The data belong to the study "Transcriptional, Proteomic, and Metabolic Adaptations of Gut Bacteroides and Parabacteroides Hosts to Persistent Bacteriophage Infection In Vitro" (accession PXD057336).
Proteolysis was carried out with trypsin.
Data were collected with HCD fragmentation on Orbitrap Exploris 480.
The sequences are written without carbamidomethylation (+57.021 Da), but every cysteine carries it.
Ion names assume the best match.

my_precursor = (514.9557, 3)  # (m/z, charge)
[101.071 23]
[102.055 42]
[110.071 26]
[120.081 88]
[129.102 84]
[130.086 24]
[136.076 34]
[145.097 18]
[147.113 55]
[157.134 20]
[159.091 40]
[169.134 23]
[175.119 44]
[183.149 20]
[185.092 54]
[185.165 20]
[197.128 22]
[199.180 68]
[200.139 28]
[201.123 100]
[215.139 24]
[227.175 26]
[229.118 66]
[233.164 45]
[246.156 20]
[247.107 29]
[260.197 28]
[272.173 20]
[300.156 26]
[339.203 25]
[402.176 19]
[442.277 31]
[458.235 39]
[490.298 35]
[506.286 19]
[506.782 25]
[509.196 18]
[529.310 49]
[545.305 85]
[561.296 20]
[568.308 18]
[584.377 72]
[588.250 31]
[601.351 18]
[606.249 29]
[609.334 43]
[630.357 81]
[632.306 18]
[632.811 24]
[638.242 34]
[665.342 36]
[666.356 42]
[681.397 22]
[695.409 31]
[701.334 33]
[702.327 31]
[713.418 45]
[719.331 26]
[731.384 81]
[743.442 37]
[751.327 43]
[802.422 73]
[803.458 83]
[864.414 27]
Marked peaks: 175.119 [y1] | 272.173 [y2] | 442.277 [y4] | 529.310 [y5] | 630.357 [y6] | 743.442 [y7] | 145.097 [a2]
Shortlist:
1. TANSDVIVITSGIPR	0.90
Theoretical neutral mass: 1541.8413 Da
Protein match: Malate dehydrogenase (mdh, A0AB37MF91)
Residues: 69-83
Order not shown by the fragments: T1-V8, G12-I13
Likely co-fragmented peptide: DLAWGLAER (2+, m/z 515.77): 229.118 [b2] | 300.156 [b3] | 545.305 [y5] | 731.384 [y6] | 802.422 [y7]